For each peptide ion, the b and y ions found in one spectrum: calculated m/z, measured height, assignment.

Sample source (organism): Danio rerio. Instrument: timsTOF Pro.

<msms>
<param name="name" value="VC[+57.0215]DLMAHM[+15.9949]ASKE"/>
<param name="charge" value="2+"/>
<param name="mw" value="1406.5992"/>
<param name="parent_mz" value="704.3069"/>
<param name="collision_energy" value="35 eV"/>
<mz>260.1064 276.1554 363.1874 375.1333 434.2245 488.2173 581.2599 619.2578 690.2949 718.3188 789.3560 827.3539 920.3964 974.3893 1033.4805 1045.4264 1132.4584 1148.5074</mz>
<intensity>38 33 45 100 30 39 35 7 36 70 67 17 31 20 17 24 9 42</intensity>
<annotation>"b2" "y2" "y3" "b3" "y4" "b4" "y5" "b5" "b6" "y6" "y7" "b7" "y8" "b8" "y9" "b9" "b10" "y10"</annotation>
</msms>

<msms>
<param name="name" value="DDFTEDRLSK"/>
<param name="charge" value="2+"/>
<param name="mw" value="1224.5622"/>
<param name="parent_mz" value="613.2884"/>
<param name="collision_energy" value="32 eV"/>
<mz>231.0612 234.1448 347.2289 378.1296 479.1772 503.3300 608.2198 618.3569 747.3995 848.4472 879.3479 992.4319 995.5156 1079.4640</mz>
<intensity>21 28 43 55 79 32 45 70 55 100 8 41 25 38</intensity>
<annotation>"b2" "y2" "y3" "b3" "b4" "y4" "b5" "y5" "y6" "y7" "b7" "b8" "y8" "b9"</annotation>
</msms>

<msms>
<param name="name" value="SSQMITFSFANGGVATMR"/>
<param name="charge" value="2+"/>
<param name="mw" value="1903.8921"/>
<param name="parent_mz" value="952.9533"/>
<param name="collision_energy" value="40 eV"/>
<mz>303.1299 306.1594 407.2071 434.1704 478.2442 547.2545 634.3341 648.3021 691.3556 795.3705 805.3985 876.4356 1023.5040 1100.5081 1110.5360 1214.5510 1358.6521 1471.7362</mz>
<intensity>58 80 67 86 45 42 30 50 52 62 17 62 53 14 100 36 18 39</intensity>
<annotation>"b3" "y2" "y3" "b4" "y4" "b5" "y6" "b6" "y7" "b7" "y8" "y9" "y10" "b10" "y11" "b11" "y13" "y14"</annotation>
</msms>

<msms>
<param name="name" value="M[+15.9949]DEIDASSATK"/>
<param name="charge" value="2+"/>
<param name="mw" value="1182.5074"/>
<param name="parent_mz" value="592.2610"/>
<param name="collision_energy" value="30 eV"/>
<mz>248.1605 263.0696 392.1122 406.2296 493.2617 505.1963 564.2988 620.2232 679.3257 792.4098 865.3244 921.4524 936.3615 1036.4794</mz>
<intensity>20 38 47 37 24 25 51 21 100 18 19 8 8 20</intensity>
<annotation>"y2" "b2" "b3" "y4" "y5" "b4" "y6" "b5" "y7" "y8" "b8" "y9" "b9" "y10"</annotation>
</msms>

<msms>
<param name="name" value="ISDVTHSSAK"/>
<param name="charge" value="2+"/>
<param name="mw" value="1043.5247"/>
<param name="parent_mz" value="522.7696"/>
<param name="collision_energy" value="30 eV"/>
<mz>316.1503 392.2140 516.2664 529.2729 630.3206 729.3890 827.3893 844.4159 931.4479</mz>
<intensity>28 73 14 34 100 34 13 13 59</intensity>
<annotation>"b3" "y4" "b5" "y5" "y6" "y7" "b8" "y8" "y9"</annotation>
</msms>

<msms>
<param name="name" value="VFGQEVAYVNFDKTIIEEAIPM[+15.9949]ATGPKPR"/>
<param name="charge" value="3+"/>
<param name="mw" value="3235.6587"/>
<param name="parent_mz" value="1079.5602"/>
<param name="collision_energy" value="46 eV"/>
<mz>247.1441 249.1634 272.1717 304.1656 432.2242 437.2342 485.7606 497.3195 542.3026 554.3409 561.2667 577.8212 655.3886 660.3351 726.4257 731.3723 763.4058 799.8961 819.9478 856.4381 870.4717 873.4611 894.4356 934.5192 970.5139 977.5015 993.5040 1042.0227 1077.5413 1083.5979 1107.5470 1122.5883 1134.0834 1154.6350 1172.1224 1253.6542 1283.6776 1289.1727 1291.6460 1338.7069 1403.2283 1412.7202</mz>
<intensity>42 27 30 38 28 52 90 73 40 22 68 57 11 83 22 29 47 50 14 30 63 56 34 50 100 11 48 52 57 22 10 49 60 10 11 62 27 23 39 47 23 14</intensity>
<annotation>"b2" "y4²⁺" "y2" "b3" "b4" "y8²⁺" "y9²⁺" "y4" "y10²⁺" "y5" "b5" "y11²⁺" "y6" "b6" "y7" "b7" "y14²⁺" "b14²⁺" "y15²⁺" "b15²⁺" "y16²⁺" "y8" "b8" "y17²⁺" "y9" "b17²⁺" "b9" "b18²⁺" "b19²⁺" "y10" "b10" "y20²⁺" "b20²⁺" "y11" "y21²⁺" "y22²⁺" "y12" "y23²⁺" "b23²⁺" "y24²⁺" "y25²⁺" "y13"</annotation>
</msms>

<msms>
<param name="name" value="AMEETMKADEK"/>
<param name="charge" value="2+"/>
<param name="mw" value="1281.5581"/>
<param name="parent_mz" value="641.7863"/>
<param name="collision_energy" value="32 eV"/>
<mz>276.1554 332.1275 391.1823 461.1701 462.2195 562.2177 590.3144 693.2582 721.3549 821.3532 822.4026 892.3903 951.4452 1007.4172 1080.4878 1136.4598</mz>
<intensity>63 55 26 39 77 83 100 26 99 21 45 45 67 57 45 20</intensity>
<annotation>"y2" "b3" "y3" "b4" "y4" "b5" "y5" "b6" "y6" "b7" "y7" "b8" "y8" "b9" "y9" "b10"</annotation>
</msms>

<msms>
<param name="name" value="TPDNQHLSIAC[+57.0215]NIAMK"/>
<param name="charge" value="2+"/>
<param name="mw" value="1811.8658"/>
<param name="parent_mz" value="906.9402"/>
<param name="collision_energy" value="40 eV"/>
<mz>278.1533 349.1904 428.1776 462.2745 556.2361 576.3174 693.2951 736.3480 806.3792 807.3851 893.4112 920.4692 1006.4952 1007.5012 1077.5323 1120.5853 1257.6442</mz>
<intensity>89 60 68 48 17 14 100 15 86 77 14 15 48 15 14 15 48</intensity>
<annotation>"y2" "y3" "b4" "y4" "b5" "y5" "b6" "y6" "b7" "y7" "b8" "y8" "b9" "y9" "b10" "y10" "y11"</annotation>
</msms>

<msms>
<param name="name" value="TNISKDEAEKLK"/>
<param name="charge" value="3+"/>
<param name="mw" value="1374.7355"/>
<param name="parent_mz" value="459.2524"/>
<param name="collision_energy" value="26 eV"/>
<mz>216.0979 260.1969 294.6894 329.1819 359.2107 388.2918 416.2140 416.7242 480.7717 517.3344 524.2877 544.3090 580.8297 588.3715 637.8512 659.3359 717.4141 788.3785 832.4411 859.4156 960.5360 1047.5681</mz>
<intensity>17 21 22 4 15 43 43 27 58 22 100 9 21 39 21 15 20 10 41 4 5 17</intensity>
<annotation>"b2" "y2" "y5²⁺" "b3" "y6²⁺" "y3" "b4" "y7²⁺" "y8²⁺" "y4" "y9²⁺" "b5" "y10²⁺" "y5" "y11²⁺" "b6" "y6" "b7" "y7" "b8" "y8" "y9"</annotation>
</msms>

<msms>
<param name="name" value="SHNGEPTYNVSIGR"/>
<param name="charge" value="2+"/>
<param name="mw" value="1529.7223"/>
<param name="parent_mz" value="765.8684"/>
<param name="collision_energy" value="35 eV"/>
<mz>225.0982 232.1404 339.1411 345.2245 396.1626 432.2565 525.2052 531.3250 622.2579 645.3679 723.3057 808.4312 886.3690 909.4789 1006.5316 1099.4803 1135.5742 1186.5123 1192.5957 1306.6385</mz>
<intensity>22 19 20 15 13 27 100 11 5 11 21 7 15 10 17 3 5 3 3 11</intensity>
<annotation>"b2" "y2" "b3" "y3" "b4" "y4" "b5" "y5" "b6" "y6" "b7" "y7" "b8" "y8" "y9" "b10" "y10" "b11" "y11" "y12"</annotation>
</msms>

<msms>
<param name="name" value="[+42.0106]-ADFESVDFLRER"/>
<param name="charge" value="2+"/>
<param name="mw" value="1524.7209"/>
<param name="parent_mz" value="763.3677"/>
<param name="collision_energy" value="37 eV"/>
<mz>229.0819 304.1616 376.1503 460.2627 505.1929 573.3467 592.2249 691.2933 720.4152 835.4421 1021.5425 1150.5851 1222.5739 1351.6165</mz>
<intensity>80 89 87 71 64 45 67 44 78 18 40 100 16 18</intensity>
<annotation>"b2" "y2" "b3" "y3" "b4" "y4" "b5" "b6" "y5" "y6" "y8" "y9" "b10" "b11"</annotation>
</msms>

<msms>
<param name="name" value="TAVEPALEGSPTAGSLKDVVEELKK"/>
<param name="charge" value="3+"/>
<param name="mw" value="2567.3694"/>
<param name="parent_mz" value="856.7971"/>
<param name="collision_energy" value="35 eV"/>
<mz>272.1605 388.2918 401.2031 498.2558 517.3344 544.3215 569.2930 600.8635 646.3770 682.3770 708.4089 745.4454 758.9327 807.4590 811.4196 844.5139 850.9751 862.9387 868.4411 879.4858 944.0071 959.5408 1000.5491 1036.0677 1084.5941 1087.6357 1149.1154 1198.6495 1287.7518</mz>
<intensity>59 36 100 30 8 39 9 49 22 43 62 22 21 43 37 28 42 21 7 66 37 23 50 20 69 7 26 7 13</intensity>
<annotation>"b3" "y3" "b4" "b5" "y4" "y9²⁺" "b6" "y10²⁺" "y5" "b7" "y13²⁺" "y6" "y14²⁺" "y15²⁺" "b8" "y7" "y16²⁺" "b18²⁺" "b9" "y17²⁺" "y18²⁺" "y8" "y19²⁺" "y20²⁺" "y21²⁺" "y9" "y22²⁺" "y23²⁺" "y11"</annotation>
</msms>

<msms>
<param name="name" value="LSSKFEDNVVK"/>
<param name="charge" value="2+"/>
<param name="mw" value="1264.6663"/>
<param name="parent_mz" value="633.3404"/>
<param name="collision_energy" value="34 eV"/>
<mz>246.1812 345.2496 416.2504 459.2926 563.3188 574.3195 692.3614 703.3621 807.3883 850.4305 921.4312 978.5255 1020.4996 1065.5575 1119.5681 1152.5895</mz>
<intensity>35 39 37 47 40 27 26 24 34 100 39 31 49 23 6 28</intensity>
<annotation>"y2" "y3" "b4" "y4" "b5" "y5" "b6" "y6" "b7" "y7" "b8" "y8" "b9" "y9" "b10" "y10"</annotation>
</msms>